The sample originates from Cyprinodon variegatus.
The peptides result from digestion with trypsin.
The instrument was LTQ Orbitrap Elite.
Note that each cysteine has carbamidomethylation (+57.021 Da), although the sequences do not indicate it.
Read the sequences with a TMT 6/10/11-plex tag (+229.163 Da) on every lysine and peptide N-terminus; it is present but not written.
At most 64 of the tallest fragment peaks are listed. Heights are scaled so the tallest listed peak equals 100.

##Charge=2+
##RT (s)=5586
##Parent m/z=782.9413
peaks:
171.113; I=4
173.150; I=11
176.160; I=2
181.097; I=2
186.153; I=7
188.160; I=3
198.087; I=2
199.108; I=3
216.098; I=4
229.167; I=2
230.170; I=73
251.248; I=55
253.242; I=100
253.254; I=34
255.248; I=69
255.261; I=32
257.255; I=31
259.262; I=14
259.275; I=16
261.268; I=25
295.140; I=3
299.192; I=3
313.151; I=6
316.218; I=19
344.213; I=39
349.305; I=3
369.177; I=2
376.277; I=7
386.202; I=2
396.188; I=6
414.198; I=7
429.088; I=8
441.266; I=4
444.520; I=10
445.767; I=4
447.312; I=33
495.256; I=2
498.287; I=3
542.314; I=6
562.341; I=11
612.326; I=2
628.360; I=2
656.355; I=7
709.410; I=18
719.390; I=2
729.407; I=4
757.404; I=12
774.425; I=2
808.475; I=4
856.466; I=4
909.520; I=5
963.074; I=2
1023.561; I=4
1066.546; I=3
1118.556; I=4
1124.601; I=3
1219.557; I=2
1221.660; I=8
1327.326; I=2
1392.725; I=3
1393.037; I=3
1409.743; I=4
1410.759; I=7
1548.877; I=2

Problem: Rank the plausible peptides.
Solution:
1. NPTNTVFDAK | 99%

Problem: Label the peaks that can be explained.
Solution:
230.170 → whole tag
344.213 → b1
447.312 → y2
316.218 → a1
709.410 → y4
757.404 → b5
562.341 → y3
1221.660 → y9
376.277 → y1
414.198 → int PTNT
656.355 → b4
542.314 → b3
313.151 → int PTN
909.520 → y6
1118.556 → b8
729.407 → a5
441.266 → b2
808.475 → y5
856.466 → b6
1023.561 → y7
295.140 → int PTN-H2O
1124.601 → y8
774.425 → parent-NH3²⁺
628.360 → a4

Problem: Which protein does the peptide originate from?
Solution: Heat shock protein 8 (A0A3Q2C716), residues 62 to 71 (shared; other genes: 4).

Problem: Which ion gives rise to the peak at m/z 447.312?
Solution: m/z 447.312 represents y2, namely the last 2 residues (AK), charge 1+.

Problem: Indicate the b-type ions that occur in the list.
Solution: b1, b2, b3, b4, b5, b6 and b8.